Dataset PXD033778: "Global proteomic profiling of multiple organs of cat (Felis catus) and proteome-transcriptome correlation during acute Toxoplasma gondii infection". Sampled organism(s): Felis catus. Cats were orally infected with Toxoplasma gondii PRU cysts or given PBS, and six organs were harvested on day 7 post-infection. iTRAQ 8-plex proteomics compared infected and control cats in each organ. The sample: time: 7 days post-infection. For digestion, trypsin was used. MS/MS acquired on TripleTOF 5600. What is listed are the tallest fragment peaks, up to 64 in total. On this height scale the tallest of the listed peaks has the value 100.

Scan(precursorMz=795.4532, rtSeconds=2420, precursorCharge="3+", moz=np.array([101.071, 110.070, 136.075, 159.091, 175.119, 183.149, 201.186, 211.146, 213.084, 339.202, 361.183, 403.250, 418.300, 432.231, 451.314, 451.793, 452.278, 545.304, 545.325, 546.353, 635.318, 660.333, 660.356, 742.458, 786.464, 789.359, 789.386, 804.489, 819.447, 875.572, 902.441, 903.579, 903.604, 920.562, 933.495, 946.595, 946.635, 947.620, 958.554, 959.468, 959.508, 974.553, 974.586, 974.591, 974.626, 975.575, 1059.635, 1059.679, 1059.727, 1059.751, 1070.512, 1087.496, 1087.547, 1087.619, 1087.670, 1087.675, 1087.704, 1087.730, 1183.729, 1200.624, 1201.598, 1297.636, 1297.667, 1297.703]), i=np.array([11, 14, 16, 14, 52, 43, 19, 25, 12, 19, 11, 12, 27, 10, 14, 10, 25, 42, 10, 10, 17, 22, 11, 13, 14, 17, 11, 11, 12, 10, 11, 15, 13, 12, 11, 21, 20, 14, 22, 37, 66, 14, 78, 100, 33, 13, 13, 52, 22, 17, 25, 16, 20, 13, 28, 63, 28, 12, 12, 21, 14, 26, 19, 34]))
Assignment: (itraq8)-RLETVALPLQGLEDLAADR, probability 0.99
Modified residues: an iTRAQ 8-plex tag on the N-terminus
Precursor mass error: -0.0 ppm
Share of listed intensity explained: 41%
Bond coverage: 13 of 18
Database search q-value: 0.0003
Protein's organism: Felis catus
Precursor neutral mass: 2383.338 Da
Interpreted peaks:
101.071 imm. Q
175.119 y1
339.202 PLQ internal
361.183 y3
452.278 b5^2+
545.304 y5
660.333 y6
786.464 b4-H2O
789.386 y7
804.489 b4
902.441 y8
946.595 a6
959.468 y9
974.591 b6
1059.679 a7
1070.512 y10-NH3
1087.547 y10
1087.675 b7
1200.624 y11
1297.667 y12